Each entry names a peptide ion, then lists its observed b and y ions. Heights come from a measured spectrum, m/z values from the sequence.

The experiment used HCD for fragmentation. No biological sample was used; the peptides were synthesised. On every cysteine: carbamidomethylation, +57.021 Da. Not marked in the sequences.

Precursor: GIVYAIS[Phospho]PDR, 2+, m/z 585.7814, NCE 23
[
171.11 = 3701 (b2)
175.12 = 700 (y1)
270.18 = 6699 (b3)
369.66 = 300 (y6 2+)
387.20 = 2300 (y3)
433.24 = 800 (b4)
451.19 = 2700 (y7 2+)
500.73 = 5000 (y8 2+)
504.28 = 2199 (b5)
554.20 = 3601 (y4)
617.37 = 1000 (b6)
667.28 = 3701 (y5)
738.32 = 7597 (y6)
901.38 = 9999 (y7)
1000.45 = 2400 (y8)
]

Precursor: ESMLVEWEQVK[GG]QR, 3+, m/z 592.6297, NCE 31
[
175.12 = 1700 (y1)
217.08 = 1300 (b2)
273.16 = 200 (y3 2+)
303.18 = 3200 (y2)
322.70 = 500 (y4 2+)
348.12 = 1000 (b3)
386.72 = 800 (y5 2+)
451.25 = 700 (y6 2+)
461.21 = 800 (b4)
544.29 = 5600 (y7 2+)
545.32 = 9999 (y3)
560.27 = 400 (b5)
608.81 = 2199 (y8 2+)
644.38 = 6298 (y4)
658.34 = 4399 (y9 2+)
714.88 = 1300 (y10 2+)
772.44 = 7797 (y5)
780.40 = 400 (y11 2+)
901.48 = 6601 (y6)
1087.56 = 3999 (y7)
1216.61 = 2199 (y8)
1315.68 = 400 (y9)
]

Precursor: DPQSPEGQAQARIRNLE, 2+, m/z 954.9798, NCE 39
[
148.06 = 100 (y1)
213.09 = 700 (b2)
261.14 = 100 (y2)
341.15 = 800 (b3)
428.18 = 500 (b4)
531.29 = 600 (y4)
628.35 = 1899 (y11 2+)
644.37 = 700 (y5)
741.39 = 1100 (y13 2+)
767.89 = 500 (b14 2+)
784.91 = 900 (y14 2+)
800.47 = 100 (y6)
824.91 = 200 (b15 2+)
848.94 = 500 (y15 2+)
897.47 = 9999 (y16 2+)
1070.61 = 100 (y9)
1255.69 = 200 (y11)
1481.78 = 200 (y13)
]